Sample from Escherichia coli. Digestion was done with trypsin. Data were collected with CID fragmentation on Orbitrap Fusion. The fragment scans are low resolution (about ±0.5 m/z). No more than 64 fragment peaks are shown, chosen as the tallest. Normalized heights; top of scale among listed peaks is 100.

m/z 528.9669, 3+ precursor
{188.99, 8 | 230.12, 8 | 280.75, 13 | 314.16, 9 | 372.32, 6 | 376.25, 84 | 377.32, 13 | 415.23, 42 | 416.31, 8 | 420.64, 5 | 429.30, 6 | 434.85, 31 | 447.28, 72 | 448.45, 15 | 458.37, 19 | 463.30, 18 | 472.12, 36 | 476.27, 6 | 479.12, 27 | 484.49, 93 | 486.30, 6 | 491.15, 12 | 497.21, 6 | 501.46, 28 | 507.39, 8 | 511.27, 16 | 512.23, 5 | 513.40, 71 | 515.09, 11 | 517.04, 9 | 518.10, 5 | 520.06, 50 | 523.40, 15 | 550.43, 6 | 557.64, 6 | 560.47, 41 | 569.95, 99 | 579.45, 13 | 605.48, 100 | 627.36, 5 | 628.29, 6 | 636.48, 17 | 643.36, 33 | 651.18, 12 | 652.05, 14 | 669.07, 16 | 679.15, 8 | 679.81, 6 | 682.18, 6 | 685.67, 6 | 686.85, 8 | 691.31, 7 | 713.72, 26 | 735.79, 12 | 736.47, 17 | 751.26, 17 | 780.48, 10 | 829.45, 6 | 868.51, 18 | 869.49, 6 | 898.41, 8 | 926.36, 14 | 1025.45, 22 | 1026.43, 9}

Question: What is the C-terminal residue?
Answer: K, lysine.

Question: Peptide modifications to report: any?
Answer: Affirmative: a TMT 6/10/11-plex tag on K13.

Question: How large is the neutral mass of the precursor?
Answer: In daltons, 1583.879, from (m/z − 1.00728) × 3.

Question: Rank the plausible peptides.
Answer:
  NAQPDTLDAVLAK(+229.16), 0.99

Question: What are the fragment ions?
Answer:
m/z 280.75: y3++
m/z 314.16: b3 or b6++
m/z 376.25: y1
m/z 377.32: y1 iso1
m/z 429.30: y2-H2O
m/z 447.28: y2
m/z 448.45: y2 iso1
m/z 513.40: b10++
m/z 560.47: y3
m/z 569.95: b11++
m/z 605.48: b12++
m/z 636.48: y10++
m/z 735.79: y12++
m/z 926.36: b9
m/z 1025.45: b10
m/z 1026.43: b10 iso1